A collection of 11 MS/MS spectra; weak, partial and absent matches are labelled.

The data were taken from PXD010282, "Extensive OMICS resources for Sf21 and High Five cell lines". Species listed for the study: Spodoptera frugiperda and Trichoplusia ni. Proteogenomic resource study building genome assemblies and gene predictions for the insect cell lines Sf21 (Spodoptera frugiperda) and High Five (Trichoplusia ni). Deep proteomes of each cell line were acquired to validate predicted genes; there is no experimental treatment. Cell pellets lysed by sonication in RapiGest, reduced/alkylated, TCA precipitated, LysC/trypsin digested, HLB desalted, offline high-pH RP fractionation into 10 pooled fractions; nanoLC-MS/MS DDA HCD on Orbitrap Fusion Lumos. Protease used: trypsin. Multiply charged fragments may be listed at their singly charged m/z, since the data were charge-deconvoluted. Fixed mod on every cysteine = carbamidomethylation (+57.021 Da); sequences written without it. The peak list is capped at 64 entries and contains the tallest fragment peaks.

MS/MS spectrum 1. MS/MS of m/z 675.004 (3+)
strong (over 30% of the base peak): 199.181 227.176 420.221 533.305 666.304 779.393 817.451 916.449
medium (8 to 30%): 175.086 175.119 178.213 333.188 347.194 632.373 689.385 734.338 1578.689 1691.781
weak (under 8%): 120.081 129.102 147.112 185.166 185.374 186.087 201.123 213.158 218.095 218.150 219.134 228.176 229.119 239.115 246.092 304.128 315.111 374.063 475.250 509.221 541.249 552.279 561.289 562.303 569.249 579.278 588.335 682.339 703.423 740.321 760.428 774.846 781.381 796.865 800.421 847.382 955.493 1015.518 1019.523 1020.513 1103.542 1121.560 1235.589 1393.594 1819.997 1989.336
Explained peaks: none
Leading candidate: no peptide assigned

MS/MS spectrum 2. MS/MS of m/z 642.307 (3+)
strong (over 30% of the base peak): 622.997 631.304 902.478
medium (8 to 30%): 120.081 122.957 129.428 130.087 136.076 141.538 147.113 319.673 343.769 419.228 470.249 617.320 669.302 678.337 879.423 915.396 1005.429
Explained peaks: none
Leading candidate: no reliable match

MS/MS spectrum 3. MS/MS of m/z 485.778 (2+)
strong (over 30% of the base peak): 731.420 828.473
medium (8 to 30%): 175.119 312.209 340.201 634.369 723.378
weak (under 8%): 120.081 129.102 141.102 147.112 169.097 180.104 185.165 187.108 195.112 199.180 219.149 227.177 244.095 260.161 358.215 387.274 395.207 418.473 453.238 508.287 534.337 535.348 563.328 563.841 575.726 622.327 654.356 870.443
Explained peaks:
| m/z | ion |
|---|---|
| 175.119 | y1+ |
| 563.328 | y4+ |
| 634.369 | y5+ |
| 731.420 | y6+ |
| 828.473 | y7+ |
| 141.102 | int AP-CO |
| 169.097 | int AP |
| 195.112 | int PP |
| 120.081 | Imm-F |
Leading candidate: AAPPAQFLR
Reliability: fair

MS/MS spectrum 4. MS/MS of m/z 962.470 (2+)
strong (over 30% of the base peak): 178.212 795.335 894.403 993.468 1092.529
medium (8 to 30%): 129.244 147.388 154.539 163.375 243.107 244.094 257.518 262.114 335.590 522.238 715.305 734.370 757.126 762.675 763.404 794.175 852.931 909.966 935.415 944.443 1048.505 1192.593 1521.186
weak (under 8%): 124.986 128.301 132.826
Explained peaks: none
Leading candidate: not identified

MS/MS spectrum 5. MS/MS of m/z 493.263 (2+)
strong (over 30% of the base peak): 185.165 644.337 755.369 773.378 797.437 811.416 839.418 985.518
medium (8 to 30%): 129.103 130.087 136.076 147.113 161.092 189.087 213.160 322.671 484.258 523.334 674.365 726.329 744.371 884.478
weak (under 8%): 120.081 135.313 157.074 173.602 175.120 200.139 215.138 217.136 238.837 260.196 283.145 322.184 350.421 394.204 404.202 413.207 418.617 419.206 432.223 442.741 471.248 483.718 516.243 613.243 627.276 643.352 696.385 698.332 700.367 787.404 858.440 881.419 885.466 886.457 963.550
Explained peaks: none
Leading candidate: unassigned

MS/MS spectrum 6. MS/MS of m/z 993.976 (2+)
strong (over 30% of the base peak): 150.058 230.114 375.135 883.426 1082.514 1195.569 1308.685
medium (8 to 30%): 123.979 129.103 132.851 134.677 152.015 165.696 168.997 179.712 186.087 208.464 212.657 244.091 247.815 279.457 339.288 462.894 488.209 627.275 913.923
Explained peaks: none
Leading candidate: unidentified

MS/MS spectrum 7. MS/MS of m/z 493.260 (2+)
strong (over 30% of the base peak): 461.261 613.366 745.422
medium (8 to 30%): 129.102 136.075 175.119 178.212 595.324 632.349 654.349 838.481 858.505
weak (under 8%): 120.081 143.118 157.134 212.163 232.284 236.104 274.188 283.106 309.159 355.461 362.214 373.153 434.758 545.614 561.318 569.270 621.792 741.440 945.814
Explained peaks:
| m/z | ion |
|---|---|
| 175.119 | y1+ |
| 274.188 | y2+ |
| 613.366 | y5+ |
| 741.440 | y6+ |
| 838.481 | y7+ |
| 373.153 | b3+ |
| 362.214 | y6-H2O++ |
| 309.159 | b3-CH4SO+ |
| 461.261 | parent-CH4SO++ |
Leading candidate: M(ox)PQPELVR
Reliability: fair

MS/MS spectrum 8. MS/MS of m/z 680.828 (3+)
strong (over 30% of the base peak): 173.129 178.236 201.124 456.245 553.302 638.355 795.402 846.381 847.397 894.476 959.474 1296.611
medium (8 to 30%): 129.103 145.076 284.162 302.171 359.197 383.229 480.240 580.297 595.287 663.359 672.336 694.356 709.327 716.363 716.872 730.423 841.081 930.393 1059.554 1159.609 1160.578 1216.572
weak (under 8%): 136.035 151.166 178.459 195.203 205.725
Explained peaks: none
Leading candidate: no confident match

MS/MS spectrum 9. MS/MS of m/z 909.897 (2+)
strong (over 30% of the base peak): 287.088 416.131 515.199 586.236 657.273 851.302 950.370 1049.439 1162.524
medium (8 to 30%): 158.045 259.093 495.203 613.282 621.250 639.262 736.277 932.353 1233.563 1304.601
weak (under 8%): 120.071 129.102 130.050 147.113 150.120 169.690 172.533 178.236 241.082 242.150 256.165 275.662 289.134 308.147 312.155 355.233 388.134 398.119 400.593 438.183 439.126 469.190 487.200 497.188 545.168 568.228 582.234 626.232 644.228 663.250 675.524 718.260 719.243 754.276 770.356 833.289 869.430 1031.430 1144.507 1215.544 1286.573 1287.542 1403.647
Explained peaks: none
Leading candidate: none found

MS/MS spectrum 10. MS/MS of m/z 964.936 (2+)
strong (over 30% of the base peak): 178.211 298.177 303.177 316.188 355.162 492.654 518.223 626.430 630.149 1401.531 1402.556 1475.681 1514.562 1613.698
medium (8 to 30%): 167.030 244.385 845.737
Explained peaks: none
Leading candidate: not identified

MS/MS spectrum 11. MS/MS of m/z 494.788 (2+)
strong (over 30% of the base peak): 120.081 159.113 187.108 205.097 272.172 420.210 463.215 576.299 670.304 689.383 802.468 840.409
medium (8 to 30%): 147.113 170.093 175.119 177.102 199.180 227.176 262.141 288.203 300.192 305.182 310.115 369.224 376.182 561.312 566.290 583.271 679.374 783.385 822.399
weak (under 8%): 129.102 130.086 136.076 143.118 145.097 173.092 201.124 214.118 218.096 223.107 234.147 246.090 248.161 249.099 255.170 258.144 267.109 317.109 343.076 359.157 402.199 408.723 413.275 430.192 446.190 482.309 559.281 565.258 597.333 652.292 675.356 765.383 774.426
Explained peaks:
| m/z | ion |
|---|---|
| 147.113 | y1+ |
| 262.141 | y2+ |
| 376.182 | y3+ |
| 463.215 | y4+ |
| 576.299 | y5+ |
| 689.383 | y6+ |
| 802.468 | y7+ |
| 187.108 | b2+ |
| 300.192 | b3+ |
| 413.275 | b4+ |
| 129.102 | y1-H2O+ |
| 130.086 | y1-NH3+ |
| 359.157 | y3-NH3+ |
| 446.190 | y4-NH3+ |
| 223.107 | y4-H2O++ |
| 159.113 | a2+ |
| 199.180 | int IL-CO |
| 201.124 | int LS |
| 227.176 | int IL |
| 317.109 | int SND |
| 430.192 | int LSND |
Leading candidate: SVILLSNDK
Reliability: firm
PTMs: none
Molecular formula: C43H77N11O15
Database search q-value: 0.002
Order not shown by the fragments: S1-V2